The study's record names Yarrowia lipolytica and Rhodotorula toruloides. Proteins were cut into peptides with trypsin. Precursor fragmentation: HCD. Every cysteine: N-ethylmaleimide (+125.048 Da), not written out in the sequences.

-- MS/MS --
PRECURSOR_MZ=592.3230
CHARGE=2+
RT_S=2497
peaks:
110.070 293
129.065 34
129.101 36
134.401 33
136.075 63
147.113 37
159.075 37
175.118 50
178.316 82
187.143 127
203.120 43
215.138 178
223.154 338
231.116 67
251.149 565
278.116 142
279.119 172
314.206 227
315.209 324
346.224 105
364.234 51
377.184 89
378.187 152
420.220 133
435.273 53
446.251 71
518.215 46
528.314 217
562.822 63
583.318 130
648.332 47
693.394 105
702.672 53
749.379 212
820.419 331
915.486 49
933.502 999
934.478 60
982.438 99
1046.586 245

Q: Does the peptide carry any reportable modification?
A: No, none to report.

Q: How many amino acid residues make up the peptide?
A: 11 residues in total.

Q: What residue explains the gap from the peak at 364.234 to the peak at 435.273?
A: A difference of 71.039 is observed; it matches alanine (A), residue mass 71.037.

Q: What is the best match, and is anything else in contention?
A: HLLATLDSSAR - firm, 99%

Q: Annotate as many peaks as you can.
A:
110.07 H immonium
159.08 int(SA)
175.12 y_1
187.14 int(TL-CO)
215.14 int(TL)
223.15 a_2
251.15 b_2
346.22 b_3-H2O
364.23 b_3
420.22 y_4
435.27 b_4
518.22 y_5-NH3
583.32 precursor-H2O^2
648.33 y_6
749.38 y_7
820.42 y_8
915.49 y_9-H2O
933.50 y_9
1046.59 y_10

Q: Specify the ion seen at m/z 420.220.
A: mz=420.220; ion=y_4; description=the last 4 residues (SSAR), charge 1+

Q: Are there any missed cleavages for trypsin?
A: There are none.